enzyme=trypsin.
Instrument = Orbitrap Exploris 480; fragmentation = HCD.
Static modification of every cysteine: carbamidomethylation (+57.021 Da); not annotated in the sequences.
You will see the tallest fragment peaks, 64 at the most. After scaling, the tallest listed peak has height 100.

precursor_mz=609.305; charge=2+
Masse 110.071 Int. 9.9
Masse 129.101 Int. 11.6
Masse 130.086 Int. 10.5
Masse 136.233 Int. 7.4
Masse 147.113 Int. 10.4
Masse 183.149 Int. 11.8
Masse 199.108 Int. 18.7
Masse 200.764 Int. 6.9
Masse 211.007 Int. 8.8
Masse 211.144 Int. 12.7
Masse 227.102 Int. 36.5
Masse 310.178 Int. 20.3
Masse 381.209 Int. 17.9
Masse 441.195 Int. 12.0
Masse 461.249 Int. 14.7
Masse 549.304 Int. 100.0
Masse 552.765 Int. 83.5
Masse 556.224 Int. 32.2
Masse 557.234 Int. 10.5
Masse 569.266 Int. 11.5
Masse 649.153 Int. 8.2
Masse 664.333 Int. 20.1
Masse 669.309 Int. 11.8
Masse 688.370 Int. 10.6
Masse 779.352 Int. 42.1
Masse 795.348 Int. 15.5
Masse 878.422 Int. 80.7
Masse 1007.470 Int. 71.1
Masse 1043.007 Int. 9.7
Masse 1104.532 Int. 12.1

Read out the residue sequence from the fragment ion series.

Precursor: m/z 609.305; charge: 2+; neutral mass: 1216.595 Da.

y series from the C-terminal end, starting value H2O + H+ (19.018):
y1 147.113: +128.095 = K
y2 310.178: +163.065 = Y
y3 381.209: +71.031 = A
y5 549.304: +168.095 = maybe A + P; order not shown
y6 664.333: +115.029 = D
y7 779.352: +115.019 = D
y8 878.422: +99.070 = V
y9 1007.470: +129.048 = E
y10 1104.532: +97.062 = P
What is left from the last y ion to MH+: 113.07 = L/I

Series: b; read from: N-terminus; start: a proton (1.007):
b2 211.144: +210.137 = maybe L/I + P; order not shown
b? 669.309: +458.165 = an unread stretch

These steps get as far as LPEVDD<gap 168.095>AYK, leaving the gaps open. Read L as L or I.

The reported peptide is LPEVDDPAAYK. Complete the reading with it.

168.095 = PA (calculated 168.090)
Whole peptide: calculated 1216.598 Da, measured 1216.595.

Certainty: confident, 99%
Assignments:
- 129.101: y1-H2O
- 130.086: y1-NH3
- 147.113: y1
- 183.149: a2
- 199.108: int(PE-CO)
- 211.144: b2
- 227.102: int(PE)
- 310.178: y2
- 381.209: y3
- 549.304: y5
- 552.765: y10^2
- 556.224: int(PEVDD)
- 664.333: y6
- 669.309: b6
- 779.352: y7
- 878.422: y8
- 1007.470: y9
- 1104.532: y10